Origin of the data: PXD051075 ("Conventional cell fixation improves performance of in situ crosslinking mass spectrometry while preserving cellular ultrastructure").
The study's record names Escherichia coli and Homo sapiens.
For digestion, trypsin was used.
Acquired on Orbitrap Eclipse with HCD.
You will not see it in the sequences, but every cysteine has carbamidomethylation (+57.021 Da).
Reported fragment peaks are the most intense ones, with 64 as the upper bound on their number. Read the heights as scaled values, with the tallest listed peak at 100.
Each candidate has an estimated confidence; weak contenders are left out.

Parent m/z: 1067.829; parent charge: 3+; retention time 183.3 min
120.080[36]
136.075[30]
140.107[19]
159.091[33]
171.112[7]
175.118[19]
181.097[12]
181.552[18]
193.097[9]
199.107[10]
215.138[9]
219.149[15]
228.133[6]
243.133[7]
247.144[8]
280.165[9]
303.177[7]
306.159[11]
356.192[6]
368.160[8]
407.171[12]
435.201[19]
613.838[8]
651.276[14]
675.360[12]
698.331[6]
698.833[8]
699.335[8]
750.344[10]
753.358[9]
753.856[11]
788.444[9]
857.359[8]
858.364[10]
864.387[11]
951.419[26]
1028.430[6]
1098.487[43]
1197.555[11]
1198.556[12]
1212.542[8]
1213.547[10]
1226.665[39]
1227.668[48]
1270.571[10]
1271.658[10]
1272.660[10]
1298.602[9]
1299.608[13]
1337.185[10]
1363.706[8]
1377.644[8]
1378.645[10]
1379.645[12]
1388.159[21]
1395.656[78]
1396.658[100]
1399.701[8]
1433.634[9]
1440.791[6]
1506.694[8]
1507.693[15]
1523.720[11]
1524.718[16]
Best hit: LECGGGPWGNK[+56.0262]GYFVQPTVFSNVTDEMR [90%]
Mods: propionylation on K11 | Chemical formula: C142H209N37O44S2 | Theoretical neutral mass: 3200.4696 Da | Intensity explained: 71% | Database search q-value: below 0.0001 | From protein: Aldehyde dehydrogenase 1A1 (ALDH1A1, P00352) | Species: Homo sapiens | Observed mass: 3200.465 Da | Order taken from the database: L1-E2, C3-W8, G9-N10, G12-V15, T24-D25
Ion assignments: 175.118 (y1) | 306.159 (y2) | 435.201 (y3) | 651.276 (y5) | 750.344 (y6) | 864.387 (y7) | 951.419 (y8) | 1098.487 (y9) | 1197.555 (y10) | 1298.602 (y11) | 1395.656 (y12) | 698.331 (y12++) | 1523.720 (y13) | 243.133 (b2) | 857.359 (b8) | 1028.430 (b10) | 1212.542 (b11) | 1377.644 (y12-H2O) | 1506.694 (y13-NH3) | 753.358 (y13-H2O++) | 215.138 (a2) | 171.112 (int. PT-CO) | 181.097 (int. PT-H2O) | 199.107 (int. PT) | 219.149 (int. FV-CO) | 228.133 (int. VQ) | 247.144 (int. FV) | 356.192 (int. GNK[+56.0262]) | 368.160 (int. GYF) | 120.080 (Imm-F) | 136.075 (Imm-Y) | 159.091 (Imm-W) | 698.833 (y12++ M+1) | 699.335 (y12++ M+2) | 753.856 (y13-H2O++ M+1) | 1198.556 (y10 M+1) | 1213.547 (b11 M+1) | 1299.608 (y11 M+1) | 1378.645 (y12-H2O M+1) | 1379.645 (y12-H2O M+2) | 1396.658 (y12 M+1) | 1507.693 (y13-NH3 M+1) | 1524.718 (y13 M+1)